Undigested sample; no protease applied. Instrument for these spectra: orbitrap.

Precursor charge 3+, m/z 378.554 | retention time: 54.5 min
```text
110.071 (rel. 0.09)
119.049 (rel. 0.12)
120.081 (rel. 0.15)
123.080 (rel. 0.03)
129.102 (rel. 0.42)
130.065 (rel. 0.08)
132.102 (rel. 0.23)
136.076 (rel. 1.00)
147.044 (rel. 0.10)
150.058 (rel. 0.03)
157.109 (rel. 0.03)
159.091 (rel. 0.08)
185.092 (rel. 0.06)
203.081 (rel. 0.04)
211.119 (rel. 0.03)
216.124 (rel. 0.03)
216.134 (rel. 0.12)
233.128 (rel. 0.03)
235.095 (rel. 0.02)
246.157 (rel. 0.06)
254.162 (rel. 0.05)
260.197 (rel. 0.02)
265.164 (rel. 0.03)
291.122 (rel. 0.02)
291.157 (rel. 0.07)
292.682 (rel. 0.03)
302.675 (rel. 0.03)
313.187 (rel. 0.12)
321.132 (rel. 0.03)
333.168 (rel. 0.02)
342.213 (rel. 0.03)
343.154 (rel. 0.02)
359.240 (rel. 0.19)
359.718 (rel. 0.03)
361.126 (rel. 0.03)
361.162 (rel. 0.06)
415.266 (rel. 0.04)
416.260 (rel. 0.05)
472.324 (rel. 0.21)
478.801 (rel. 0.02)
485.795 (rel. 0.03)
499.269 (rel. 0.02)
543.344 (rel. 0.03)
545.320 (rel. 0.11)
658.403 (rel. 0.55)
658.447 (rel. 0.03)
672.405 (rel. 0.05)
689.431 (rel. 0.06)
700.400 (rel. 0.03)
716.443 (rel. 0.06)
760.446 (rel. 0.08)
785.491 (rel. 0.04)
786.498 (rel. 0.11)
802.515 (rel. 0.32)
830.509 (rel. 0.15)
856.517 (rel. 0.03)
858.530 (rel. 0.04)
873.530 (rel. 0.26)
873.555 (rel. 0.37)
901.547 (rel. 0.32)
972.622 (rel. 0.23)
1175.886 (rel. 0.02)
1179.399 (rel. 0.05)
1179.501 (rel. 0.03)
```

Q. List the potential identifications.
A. YPSKWIARL
Reliability: 0.99

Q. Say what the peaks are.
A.
- 132.102: y_1+
- 136.076: imm Y
- 159.091: imm W
- 185.092: internal PS
- 216.134: internal SK
- 233.128: a_2+
- 313.187: internal PSK
- 342.213: y_3-NH3+
- 359.240: y_3+
- 472.324: y_4+
- 485.795: y_8++
- 499.269: internal PSKW
- 658.403: y_5+
- 786.498: y_6+
- 873.530: y_7+

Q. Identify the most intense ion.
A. The ion observed at m/z 136.076 is imm Y. It represents the immonium ion of tyrosine.